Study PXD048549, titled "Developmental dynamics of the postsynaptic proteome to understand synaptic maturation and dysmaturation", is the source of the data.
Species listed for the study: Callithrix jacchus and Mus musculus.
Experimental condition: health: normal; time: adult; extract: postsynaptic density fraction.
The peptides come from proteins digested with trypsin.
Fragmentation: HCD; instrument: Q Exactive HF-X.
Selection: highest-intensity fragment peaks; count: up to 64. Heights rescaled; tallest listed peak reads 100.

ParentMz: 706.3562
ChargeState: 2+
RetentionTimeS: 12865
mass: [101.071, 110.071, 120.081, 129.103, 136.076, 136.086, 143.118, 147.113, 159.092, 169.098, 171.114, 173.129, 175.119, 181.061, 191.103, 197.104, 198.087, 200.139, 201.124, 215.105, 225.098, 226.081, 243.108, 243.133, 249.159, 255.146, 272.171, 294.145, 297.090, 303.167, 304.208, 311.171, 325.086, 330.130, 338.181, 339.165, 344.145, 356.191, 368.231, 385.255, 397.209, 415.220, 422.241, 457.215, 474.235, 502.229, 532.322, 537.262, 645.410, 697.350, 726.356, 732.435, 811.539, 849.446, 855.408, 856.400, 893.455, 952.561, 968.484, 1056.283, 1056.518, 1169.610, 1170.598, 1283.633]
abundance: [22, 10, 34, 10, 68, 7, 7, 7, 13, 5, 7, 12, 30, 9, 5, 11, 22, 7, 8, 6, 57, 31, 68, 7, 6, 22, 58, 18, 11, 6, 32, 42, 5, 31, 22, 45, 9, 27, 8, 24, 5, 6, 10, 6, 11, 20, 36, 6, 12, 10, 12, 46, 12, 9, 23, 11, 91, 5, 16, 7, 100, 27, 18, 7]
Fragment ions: 175.119: y1; 272.171: y2; 385.255: y3; 532.322: y4; 645.410: y5; 732.435: y6; 893.455: y7; 1056.518: y8; 1169.610: y9; 1283.633: y10; 243.108: b2; 356.191: b3; 255.146: y2-17; 368.231: y3-17; 225.098: b2-18; 226.081: b2-17; 338.181: b3-18; 339.165: b3-17; 502.229: b4-17; 101.071: a1; 697.350: parent-18^2; 173.129: internal SL-28; 201.124: internal SL; 297.090: internal YC(+58.01)-28; 325.086: internal YC(+58.01); 120.081: immonium F; 136.076: immonium Y
Sequence: QNIYC(+58.01)SLFLPR
Reliability: almost certain
Lower-ranked matches: none close
Modified residues: carboxymethylation on C5
Elemental formula: C64H98N16O18S
Error: +0.9 ppm
Explained intensity: 67%
Bond coverage: 10 of 10
Species: Callithrix jacchus
Residues the ladder does not order: none